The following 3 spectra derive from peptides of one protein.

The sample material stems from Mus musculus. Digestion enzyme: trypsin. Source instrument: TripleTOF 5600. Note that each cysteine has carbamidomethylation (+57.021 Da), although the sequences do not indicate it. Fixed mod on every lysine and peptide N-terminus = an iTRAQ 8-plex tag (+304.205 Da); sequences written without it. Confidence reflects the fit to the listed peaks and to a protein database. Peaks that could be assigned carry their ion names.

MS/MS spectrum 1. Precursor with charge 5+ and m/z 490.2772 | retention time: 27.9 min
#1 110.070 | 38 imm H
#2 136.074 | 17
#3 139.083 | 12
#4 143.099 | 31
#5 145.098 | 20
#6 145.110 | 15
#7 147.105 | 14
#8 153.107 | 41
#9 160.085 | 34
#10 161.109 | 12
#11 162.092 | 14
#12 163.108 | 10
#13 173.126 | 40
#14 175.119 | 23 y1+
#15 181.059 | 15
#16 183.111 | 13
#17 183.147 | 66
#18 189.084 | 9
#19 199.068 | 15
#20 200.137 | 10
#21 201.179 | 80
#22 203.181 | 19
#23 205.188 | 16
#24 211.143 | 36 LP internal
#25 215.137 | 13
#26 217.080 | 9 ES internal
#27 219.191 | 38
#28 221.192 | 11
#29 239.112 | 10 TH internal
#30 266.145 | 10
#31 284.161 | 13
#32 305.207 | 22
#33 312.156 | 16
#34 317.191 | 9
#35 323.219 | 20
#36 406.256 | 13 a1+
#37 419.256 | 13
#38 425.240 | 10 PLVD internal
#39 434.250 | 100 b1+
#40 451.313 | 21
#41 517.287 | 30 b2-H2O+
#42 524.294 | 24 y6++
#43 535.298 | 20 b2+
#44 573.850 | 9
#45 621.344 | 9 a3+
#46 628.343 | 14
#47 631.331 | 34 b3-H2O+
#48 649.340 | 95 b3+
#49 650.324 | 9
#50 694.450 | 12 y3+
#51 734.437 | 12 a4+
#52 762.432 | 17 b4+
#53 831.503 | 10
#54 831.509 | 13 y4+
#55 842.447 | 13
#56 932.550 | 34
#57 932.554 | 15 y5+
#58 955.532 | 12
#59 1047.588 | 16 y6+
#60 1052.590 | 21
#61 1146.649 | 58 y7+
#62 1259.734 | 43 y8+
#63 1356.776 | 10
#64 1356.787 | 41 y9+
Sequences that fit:
1) ETNLESLPLVDTHSKR (secure, 99%)

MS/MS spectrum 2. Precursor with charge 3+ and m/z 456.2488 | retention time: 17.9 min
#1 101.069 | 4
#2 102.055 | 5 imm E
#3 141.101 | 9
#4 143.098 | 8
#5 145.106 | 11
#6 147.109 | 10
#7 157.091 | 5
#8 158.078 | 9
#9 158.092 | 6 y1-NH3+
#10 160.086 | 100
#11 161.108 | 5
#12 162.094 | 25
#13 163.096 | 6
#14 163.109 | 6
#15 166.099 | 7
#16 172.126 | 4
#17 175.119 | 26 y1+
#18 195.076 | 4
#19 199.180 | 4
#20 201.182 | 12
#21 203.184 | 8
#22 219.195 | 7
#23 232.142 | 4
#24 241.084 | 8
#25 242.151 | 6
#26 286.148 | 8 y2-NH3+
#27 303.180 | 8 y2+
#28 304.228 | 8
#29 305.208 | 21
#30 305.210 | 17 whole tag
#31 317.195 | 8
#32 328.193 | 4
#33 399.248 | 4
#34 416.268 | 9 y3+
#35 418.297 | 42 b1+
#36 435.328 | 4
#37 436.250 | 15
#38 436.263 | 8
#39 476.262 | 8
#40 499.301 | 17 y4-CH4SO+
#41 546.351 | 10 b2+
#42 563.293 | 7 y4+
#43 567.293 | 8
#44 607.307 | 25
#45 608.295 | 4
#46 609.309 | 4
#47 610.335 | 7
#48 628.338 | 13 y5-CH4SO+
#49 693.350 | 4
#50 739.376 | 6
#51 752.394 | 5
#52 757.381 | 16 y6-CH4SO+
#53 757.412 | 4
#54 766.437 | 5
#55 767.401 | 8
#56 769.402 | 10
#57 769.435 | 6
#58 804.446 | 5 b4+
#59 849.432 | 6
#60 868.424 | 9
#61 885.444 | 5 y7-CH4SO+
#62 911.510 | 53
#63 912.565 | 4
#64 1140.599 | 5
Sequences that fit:
1) LQEEM[Oxidation]LQR (secure, 99%)

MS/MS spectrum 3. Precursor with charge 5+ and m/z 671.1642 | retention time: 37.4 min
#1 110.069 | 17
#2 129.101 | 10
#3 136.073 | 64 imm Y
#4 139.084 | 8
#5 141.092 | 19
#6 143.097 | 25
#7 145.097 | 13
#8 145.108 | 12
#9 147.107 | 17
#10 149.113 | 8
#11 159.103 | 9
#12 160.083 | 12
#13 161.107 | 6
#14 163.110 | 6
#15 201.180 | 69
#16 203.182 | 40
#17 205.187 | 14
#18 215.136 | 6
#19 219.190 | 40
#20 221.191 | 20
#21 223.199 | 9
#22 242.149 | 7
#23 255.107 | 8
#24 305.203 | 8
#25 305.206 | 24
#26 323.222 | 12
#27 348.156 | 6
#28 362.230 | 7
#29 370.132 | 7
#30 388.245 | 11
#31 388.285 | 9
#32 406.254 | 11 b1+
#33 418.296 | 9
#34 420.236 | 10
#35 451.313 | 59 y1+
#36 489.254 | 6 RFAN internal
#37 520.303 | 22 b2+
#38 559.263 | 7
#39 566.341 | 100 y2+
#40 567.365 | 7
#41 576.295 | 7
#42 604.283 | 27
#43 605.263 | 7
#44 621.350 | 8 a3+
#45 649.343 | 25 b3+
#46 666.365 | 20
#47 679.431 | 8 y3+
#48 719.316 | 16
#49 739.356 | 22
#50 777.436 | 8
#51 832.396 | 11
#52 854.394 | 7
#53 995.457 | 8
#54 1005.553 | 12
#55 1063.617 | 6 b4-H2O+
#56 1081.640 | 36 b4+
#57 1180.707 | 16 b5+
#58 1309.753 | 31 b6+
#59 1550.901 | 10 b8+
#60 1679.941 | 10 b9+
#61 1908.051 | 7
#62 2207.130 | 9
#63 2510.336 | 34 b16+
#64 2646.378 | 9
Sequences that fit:
1) TNEKVELQELNDRFANYIDK (secure, 99%)

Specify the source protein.
Vimentin (Vim, P20152).

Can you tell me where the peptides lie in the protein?
TNEKVELQELNDRFANYIDK (101-120), LQEEMLQR (189-196), ETNLESLPLVDTHSKR (425-440).

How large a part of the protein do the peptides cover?
They cover 9% of the protein, 44 of its 466 residues.